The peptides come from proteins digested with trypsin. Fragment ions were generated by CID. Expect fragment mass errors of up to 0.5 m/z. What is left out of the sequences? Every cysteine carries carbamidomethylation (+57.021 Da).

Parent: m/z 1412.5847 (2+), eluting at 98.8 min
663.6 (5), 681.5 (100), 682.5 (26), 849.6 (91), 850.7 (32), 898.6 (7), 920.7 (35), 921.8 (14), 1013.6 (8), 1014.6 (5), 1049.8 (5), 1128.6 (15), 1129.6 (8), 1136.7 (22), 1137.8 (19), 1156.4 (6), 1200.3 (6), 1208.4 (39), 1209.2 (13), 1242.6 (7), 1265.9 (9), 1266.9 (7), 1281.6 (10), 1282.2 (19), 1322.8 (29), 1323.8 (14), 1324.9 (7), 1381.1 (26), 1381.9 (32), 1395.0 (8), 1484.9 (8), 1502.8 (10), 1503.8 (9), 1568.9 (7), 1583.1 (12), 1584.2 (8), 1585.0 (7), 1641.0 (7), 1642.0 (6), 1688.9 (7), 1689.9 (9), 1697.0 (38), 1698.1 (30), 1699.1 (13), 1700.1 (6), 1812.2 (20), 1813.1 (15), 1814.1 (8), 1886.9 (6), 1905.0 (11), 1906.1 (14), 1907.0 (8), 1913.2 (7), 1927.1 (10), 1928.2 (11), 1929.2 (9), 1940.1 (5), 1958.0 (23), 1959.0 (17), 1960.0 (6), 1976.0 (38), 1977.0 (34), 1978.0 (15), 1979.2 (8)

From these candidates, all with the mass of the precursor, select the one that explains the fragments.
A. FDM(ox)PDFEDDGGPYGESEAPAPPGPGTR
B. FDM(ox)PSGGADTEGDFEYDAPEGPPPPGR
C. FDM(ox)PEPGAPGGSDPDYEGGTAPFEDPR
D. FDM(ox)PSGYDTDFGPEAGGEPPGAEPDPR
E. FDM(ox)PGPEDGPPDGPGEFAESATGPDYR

A
Number of matched b and y ions: 21 for A, 4 for B, 3 for C, 2 for D and 4 for E.

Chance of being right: 99%
Assignments: 663.6 is y7-H2O+, 681.5 is y7+, 682.5 is y7+ iso1, 849.6 is y9+, 850.7 is y9+ iso1, 898.6 is b7+, 920.7 is y10+, 921.8 is y10+ iso1, 1013.6 is b8+, 1014.6 is b8+ iso1, 1049.8 is y11+, 1128.6 is b9+, 1129.6 is b9+ iso1, 1136.7 is y12+, 1137.8 is y12+ iso1, 1208.4 is y24++, 1242.6 is b11+, 1265.9 is y13+, 1266.9 is y13+ iso1, 1281.6 is y25++, 1322.8 is y14+, 1323.8 is y14+ iso1, 1502.8 is b13+, 1503.8 is b13+ iso1, 1688.9 is b15+, 1689.9 is b15+ iso1, 1697.0 is y18+, 1698.1 is y18+ iso1, 1812.2 is y19+, 1813.1 is y19+ iso1, 1886.9 is b17-H2O+, 1927.1 is y20+, 1928.2 is y20+ iso1, 1958.0 is b18-H2O+, 1959.0 is b18-H2O+ iso1, 1976.0 is b18+, 1977.0 is b18+ iso1